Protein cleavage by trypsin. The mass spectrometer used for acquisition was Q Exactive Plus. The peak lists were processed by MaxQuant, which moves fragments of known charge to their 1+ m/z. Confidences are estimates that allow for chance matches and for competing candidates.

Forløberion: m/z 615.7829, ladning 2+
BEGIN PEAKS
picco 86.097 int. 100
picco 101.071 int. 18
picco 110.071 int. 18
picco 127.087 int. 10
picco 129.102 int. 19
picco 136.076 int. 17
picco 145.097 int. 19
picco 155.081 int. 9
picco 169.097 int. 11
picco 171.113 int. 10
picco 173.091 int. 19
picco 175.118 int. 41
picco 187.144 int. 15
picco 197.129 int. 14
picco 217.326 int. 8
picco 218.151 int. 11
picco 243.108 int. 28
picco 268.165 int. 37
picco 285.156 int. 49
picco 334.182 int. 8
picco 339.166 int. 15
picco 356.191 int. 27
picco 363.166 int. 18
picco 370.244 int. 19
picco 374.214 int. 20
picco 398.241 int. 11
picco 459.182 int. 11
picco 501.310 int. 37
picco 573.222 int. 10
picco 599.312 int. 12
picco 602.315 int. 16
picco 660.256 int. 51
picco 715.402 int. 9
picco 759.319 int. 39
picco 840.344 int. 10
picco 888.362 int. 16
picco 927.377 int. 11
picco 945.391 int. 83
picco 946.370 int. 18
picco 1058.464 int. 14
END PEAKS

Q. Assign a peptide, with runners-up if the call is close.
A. ATLGEVSNSEHS (firm)

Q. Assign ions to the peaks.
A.
| m/z | ion |
|---|---|
| 243.108 | y2+ |
| 459.182 | y4+ |
| 573.222 | y5+ |
| 660.256 | y6+ |
| 759.319 | y7+ |
| 888.362 | y8+ |
| 945.391 | y9+ |
| 1058.464 | y10+ |
| 173.091 | b2+ |
| 927.377 | y9-H2O+ |
| 155.081 | b2-H2O+ |
| 268.165 | b3-H2O+ |
| 145.097 | a2+ |
| 171.113 | int(LG) |
| 86.097 | L/I immonium |
| 110.071 | H immonium |